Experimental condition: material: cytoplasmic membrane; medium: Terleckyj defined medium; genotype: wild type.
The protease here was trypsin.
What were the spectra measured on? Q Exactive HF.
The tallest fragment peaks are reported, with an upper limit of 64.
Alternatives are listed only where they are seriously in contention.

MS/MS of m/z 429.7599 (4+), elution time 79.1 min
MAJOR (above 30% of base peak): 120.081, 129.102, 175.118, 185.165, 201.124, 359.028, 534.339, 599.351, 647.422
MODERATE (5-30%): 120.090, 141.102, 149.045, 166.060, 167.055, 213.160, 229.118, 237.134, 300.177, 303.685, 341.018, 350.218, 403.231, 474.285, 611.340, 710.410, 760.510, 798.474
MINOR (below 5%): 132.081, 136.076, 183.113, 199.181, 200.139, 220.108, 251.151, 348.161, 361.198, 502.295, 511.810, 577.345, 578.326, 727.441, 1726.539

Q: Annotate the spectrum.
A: y1 at 175.118 | y3 at 403.231 | y4 at 502.295 | y5 at 599.351 | y5^2+ at 300.177 | y6 at 727.441 | y7 at 798.474 | y14^3+ at 534.339 | b2 at 229.118 | b5 at 578.326 | y6-NH3 at 710.410 | y9-NH3^2+ at 511.810 | a2 at 201.124 | LVH internal at 350.218

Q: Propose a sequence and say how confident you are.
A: DLVHLVQLAKPVVER (0.99)